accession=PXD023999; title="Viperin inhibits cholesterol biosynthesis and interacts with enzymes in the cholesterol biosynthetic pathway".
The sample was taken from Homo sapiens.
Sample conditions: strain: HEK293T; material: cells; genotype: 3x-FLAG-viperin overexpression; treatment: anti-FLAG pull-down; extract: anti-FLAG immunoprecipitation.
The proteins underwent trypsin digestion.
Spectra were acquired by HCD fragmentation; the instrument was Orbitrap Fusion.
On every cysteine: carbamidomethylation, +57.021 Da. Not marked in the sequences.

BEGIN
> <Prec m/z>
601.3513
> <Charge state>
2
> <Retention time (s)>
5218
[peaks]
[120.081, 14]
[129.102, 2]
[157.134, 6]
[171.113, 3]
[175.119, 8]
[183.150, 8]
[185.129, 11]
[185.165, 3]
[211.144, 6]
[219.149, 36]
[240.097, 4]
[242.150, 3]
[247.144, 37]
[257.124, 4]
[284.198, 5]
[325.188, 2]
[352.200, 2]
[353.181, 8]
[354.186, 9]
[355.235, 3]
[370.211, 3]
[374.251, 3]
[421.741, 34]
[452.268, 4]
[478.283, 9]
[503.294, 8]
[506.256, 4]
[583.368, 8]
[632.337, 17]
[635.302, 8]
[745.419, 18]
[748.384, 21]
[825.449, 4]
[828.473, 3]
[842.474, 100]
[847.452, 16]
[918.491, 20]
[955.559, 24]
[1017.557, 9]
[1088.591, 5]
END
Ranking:
- FVLPLEEAKR | confident
Formula: C56H92N14O15
Monoisotopic mass: 1200.6867 Da
Precursor error: +1.2 ppm
Intensity explained: 66%
Bond coverage: 7 of 9
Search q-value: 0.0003
Protein: S-adenosylmethionine-dependent nucleotide dehydratase RSAD2 (RSAD2, Q8WXG1)
Residues: 98-107
Organism: Homo sapiens
Stretches of unproven order: F1-V2, A8-K9
Peak annotations:
y7	842.47
b2	247.14
a2	219.15
y7++	421.74
y8	955.56
y6	745.42
y5	632.34
immonium F	120.08
y8++	478.28
y4	503.29
internal-LP-CO	183.15
y1	175.12
internal-LP	211.14
y7-NH3	825.45
y3	374.25